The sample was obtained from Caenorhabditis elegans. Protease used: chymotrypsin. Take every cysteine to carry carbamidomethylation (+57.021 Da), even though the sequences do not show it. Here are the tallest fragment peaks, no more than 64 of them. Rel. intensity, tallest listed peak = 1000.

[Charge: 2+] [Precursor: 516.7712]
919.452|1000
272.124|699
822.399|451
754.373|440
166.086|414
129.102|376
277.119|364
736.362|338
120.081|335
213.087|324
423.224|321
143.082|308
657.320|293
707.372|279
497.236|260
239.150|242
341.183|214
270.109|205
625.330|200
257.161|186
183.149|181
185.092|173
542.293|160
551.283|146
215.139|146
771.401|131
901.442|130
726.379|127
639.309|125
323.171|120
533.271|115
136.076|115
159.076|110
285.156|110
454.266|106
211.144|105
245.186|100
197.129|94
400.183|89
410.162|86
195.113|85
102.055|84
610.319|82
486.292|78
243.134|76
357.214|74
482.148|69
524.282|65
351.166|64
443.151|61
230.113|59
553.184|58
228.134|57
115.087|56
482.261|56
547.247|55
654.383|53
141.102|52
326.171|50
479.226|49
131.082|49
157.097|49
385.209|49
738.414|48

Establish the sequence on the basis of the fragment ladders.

For the precursor at m/z 516.7712 in charge state 2+, the neutral mass is 1031.528 Da.

The y ladder begins at 19.018 (water plus a proton) and is read from the C-terminus:
y1 166.086: +147.068 = F
y3 423.224: +257.138 = a gap consistent with E + K, or R + T
y4 551.283: +128.059 = Q
y? 707.372: +156.089 = a gap consistent with R, or G + V
y? 822.399: +115.027 = D
y? 919.452: +97.053 = P
Spacing between the final y ion and MH+: 113.08 = L/I

b series (read from the N-terminus; start 1.007, a proton):
b2 211.144: +210.137 = a gap consistent with L/I + P
b3 326.171: +115.027 = D
b? 482.261: +156.090 = a gap consistent with R, or G + V
b? 610.319: +128.058 = Q
b? 738.414: +128.095 = K
Step from the last b ion to MH+ less water: 276.11 = a gap consistent with E + F

Given the precursor mass, the b ion at 738.414 and the y ion at 166.086 break bonds that are 129.04 apart: E

From these steps alone: LPD(156.090 Da)QKEF. Leu and Ile weigh the same, so both are written L.

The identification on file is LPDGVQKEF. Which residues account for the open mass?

The gap of 156.090 is GV, calculated 156.090.
Its calculated mass is 1031.529 Da, and the precursor gives 1031.528.

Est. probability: 99%
Peaks accounted for: {"y1": 166.086, "y3": 423.224, "y4": 551.283, "y6": 707.372, "y7": 822.399, "y8": 919.452, "b2": 211.144, "b3": 326.171, "b5": 482.261, "b6": 610.319, "b7": 738.414, "y2-H2O": 277.119, "y4-H2O": 533.271, "y8-H2O": 901.442, "a2": 183.149, "a5": 454.266, "internal PDG": 270.109, "internal DGV": 272.124, "internal GVQ": 285.156, "internal DGVQ": 400.183, "internal PDGVQ": 497.236, "internal PDGVQK": 625.330, "immonium E": 102.055, "immonium F": 120.081}